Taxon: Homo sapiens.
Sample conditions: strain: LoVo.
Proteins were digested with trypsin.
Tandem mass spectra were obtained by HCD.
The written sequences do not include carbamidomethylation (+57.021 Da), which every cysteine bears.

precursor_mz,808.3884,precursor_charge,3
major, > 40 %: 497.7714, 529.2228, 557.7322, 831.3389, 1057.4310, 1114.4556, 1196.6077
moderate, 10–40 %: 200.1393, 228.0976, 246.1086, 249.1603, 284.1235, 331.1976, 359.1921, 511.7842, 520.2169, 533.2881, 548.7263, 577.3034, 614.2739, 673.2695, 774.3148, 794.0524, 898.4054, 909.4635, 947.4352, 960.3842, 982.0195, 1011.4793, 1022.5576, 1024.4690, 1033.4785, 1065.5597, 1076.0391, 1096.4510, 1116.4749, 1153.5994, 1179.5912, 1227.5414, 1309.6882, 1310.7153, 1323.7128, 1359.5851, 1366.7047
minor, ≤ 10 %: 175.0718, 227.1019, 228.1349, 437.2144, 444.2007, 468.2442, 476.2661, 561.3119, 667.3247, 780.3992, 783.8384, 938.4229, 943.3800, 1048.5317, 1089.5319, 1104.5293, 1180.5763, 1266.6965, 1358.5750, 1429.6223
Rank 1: SSALK(+43.01)VLDHAMIGPEGTDNCHK [moderate] or (+43.01)-SSALKVLDHAMIGPEGTDNCHK [very low]
Protein: Beta-catenin-like protein 1 (CTNNBL1, Q8WYA6)
Residues: 351-372
Organism: Homo sapiens
Precursor neutral mass: 2422.143 Da
Peak annotations (first sequence): 1114.4556 (y(10)), 557.7322 (y(10)++), 529.2228 (y(9)++), 1057.4310 (y(9)), 831.3389 (y(7)), 1196.6077 (b(11)), 497.7714 (b(9)++), 228.0976 (b(3)-H2O), 1227.5414 (y(11)), 1065.5597 (b(10)), 246.1086 (b(3)), 1309.6882 (b(12)), 947.4352 (y(17)++), 960.3842 (y(8)), 284.1235 (int. GPE), 1096.4510 (y(10)-H2O), 359.1921 (b(4)), 774.3148 (y(6)), 1024.4690 (y(18)-NH3++), 673.2695 (y(5)), 614.2739 (y(11)++), 533.2881 (b(10)++), 331.1976 (a(4)), 548.7263 (y(10)-H2O++), 520.2169 (y(9)-H2O++), 1366.7047 (b(13)), 1179.5912 (b(11)-NH3), 227.1019 (int. PE), 1089.5319 (y(19)++), 444.2007 (y(3)), 437.2144 (int. LDHA), 938.4229 (y(17)-H2O++), 783.8384 (y(14)++), 1358.5750 (y(12)), 1048.5317 (b(10)-NH3), 1429.6223 (y(13)), 175.0718 (b(2))